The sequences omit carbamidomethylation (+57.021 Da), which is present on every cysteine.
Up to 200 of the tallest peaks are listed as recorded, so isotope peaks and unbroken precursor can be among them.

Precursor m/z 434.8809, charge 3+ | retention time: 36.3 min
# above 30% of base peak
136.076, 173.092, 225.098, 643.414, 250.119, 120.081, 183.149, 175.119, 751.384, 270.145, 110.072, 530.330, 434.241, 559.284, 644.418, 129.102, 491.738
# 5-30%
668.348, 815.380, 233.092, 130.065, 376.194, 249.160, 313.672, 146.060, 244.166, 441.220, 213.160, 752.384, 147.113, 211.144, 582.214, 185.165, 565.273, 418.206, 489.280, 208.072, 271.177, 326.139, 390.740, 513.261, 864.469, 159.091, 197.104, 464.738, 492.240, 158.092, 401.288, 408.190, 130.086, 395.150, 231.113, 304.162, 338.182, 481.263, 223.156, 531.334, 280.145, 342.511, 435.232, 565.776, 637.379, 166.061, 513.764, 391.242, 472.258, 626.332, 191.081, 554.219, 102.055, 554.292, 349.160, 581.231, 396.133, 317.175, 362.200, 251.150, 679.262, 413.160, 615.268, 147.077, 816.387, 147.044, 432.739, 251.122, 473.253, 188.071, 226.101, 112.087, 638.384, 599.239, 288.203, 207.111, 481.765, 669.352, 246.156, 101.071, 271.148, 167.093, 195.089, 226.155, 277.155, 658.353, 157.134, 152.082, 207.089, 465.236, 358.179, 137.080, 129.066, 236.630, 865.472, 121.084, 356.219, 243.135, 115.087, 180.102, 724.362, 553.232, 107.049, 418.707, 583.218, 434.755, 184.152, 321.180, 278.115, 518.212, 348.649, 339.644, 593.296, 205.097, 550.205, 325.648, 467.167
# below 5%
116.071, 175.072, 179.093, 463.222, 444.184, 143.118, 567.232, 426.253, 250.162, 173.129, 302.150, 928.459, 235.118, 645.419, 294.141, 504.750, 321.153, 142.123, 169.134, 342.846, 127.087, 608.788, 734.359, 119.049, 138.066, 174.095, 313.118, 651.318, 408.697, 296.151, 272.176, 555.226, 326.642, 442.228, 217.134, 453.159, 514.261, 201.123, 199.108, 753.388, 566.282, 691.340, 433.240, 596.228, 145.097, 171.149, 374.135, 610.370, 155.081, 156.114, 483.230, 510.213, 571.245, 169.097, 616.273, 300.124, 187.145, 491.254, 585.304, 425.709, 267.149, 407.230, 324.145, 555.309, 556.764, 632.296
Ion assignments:
y(1) +R	175.119
y(2) +E	304.162
y(3) +H	441.220
y(5) +NL	668.348
y(6) +M[Oxidation]	815.380
y(6)^2	408.190
y(7) +I	928.459
y(7)^2	464.738
y(8)^2 +P	513.261
y(8)^3	342.511
b(2) +NY	278.115
y(1)-17	158.092
y(5)-17	651.318
y(6)-64	751.384
y(6)-64^2	376.194
y(7)-64	864.469
y(7)-64^2	432.739
y(8)-64^2	481.263
y(8)-17^2	504.750
a(2)	250.119
internal PIM[Oxidation]	358.179
internal PIM[Oxidation]NL	585.304
immonium E	102.055
immonium H	110.072
immonium R-17	112.087
immonium Y	136.076
immonium Y 13C	137.080
a(2) 13C	251.122
y(8)^3 13C	342.846
y(7)-64^2 13C	433.240
y(7)^2 13C	465.236
y(8)-64^2 13C	481.765
y(8)^2 13C	513.764
y(8)^2 13C2	514.261
y(5) 13C	669.352
y(6)-64 13C	752.384
y(6)-64 13C2	753.388
y(6) 13C	816.387
y(7)-64 13C	865.472
Suggested sequence: NYPIM[Oxidation]NLHER
How sure: confident
Mods: oxidation on M5
Chemical formula: C56H87N17O17S
Calculated mass: 1301.6187 Da
Precursor mass error: +1.7 ppm
Bonds covered: 7 of 9
Protein match: Ethanolamine-phosphate cytidylyltransferase (PCYT2, Q99447)
Protein positions: 262-271
Precursor neutral mass: 1301.621 Da
Order not fixed by the main ion series: N1-Y2, N6-L7

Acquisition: The specimen is from Homo sapiens. The sample: strain: VCaP; material: prostate cancer cell line. The sample was digested using trypsin. Spectra were acquired by HCD fragmentation; the instrument was Q Exactive Plus.